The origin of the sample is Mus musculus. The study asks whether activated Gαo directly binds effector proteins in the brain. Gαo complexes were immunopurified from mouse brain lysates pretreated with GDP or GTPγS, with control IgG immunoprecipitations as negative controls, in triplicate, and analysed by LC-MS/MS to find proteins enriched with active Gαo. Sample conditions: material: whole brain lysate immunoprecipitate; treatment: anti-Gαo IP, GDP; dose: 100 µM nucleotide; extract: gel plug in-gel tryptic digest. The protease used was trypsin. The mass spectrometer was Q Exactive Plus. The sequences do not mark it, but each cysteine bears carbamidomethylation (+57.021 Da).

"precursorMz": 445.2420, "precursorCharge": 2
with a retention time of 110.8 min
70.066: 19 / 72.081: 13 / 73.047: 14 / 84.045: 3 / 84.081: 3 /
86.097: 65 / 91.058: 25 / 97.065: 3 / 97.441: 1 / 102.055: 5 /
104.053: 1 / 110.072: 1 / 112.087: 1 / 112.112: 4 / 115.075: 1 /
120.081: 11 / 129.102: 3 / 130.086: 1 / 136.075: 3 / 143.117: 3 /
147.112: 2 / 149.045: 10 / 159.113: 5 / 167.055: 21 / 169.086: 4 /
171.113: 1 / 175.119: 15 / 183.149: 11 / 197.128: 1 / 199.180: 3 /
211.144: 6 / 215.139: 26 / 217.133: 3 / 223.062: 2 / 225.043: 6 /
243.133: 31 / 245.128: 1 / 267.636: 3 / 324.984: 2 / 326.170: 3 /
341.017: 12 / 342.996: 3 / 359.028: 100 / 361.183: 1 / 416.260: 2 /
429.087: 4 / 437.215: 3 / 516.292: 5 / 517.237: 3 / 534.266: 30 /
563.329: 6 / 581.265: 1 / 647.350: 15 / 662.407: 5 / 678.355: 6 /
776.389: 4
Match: LELPFDR 0.95
Formula: C41H64N10O12
Error: -1.2 ppm
Share of listed intensity explained: 47%
Bond coverage: 5 of 6
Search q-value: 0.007
Protein match: Pannexin-2 (Panx2, Q6IMP4)
Residues: 46-52
Protein's organism: Mus musculus
Neutral mass: 888.469 Da
Stretches of unproven order: F5-D6
Fragment matches: 70.066: P immonium, 84.045: E-H2O immonium, 86.097: L/I immonium, 102.055: E immonium, 112.087: R-NH3 immonium, 120.081: F immonium, 175.119: y1, 183.149: internal LP-CO, 211.144: internal LP, 215.139: a2, 217.133: internal PF-CO, 243.133: b2, 245.128: internal PF, 267.636: y4++, 437.215: y3, 517.237: y4-NH3, 534.266: y4, 647.350: y5, 776.389: y6